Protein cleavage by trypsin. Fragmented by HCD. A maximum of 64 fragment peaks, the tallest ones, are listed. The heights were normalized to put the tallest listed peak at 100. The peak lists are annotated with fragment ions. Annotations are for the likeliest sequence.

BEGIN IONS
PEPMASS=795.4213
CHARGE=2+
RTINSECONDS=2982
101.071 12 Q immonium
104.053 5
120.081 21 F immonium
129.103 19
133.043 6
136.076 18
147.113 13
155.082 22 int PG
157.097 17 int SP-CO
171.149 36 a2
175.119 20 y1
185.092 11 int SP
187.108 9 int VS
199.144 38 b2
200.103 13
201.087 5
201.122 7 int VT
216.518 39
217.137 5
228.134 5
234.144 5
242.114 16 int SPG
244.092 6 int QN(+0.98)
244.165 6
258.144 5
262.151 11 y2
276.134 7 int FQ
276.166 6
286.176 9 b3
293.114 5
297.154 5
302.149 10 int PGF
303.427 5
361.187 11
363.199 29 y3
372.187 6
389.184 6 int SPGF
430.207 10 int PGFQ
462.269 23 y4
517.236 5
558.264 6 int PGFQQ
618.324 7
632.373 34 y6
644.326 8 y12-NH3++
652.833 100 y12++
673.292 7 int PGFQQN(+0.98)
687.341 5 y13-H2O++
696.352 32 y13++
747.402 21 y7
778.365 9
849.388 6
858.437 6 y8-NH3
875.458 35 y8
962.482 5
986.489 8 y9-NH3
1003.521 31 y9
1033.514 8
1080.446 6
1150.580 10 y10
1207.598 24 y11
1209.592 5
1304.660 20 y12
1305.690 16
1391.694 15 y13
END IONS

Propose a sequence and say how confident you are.
VVSPGFQQN(+0.98)GIVTSR
Confidence: almost certain, 99%

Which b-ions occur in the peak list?
b2 and b3.

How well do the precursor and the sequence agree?
Calculated m/z: 795.4177; error: +4.5 ppm.

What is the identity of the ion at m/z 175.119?
The ion observed at m/z 175.119 is y1. It represents the last residue (R), charge 1+.

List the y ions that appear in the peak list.
y1, y2, y3, y4, y6, y7, y8, y9, y10, y11, y12 and y13.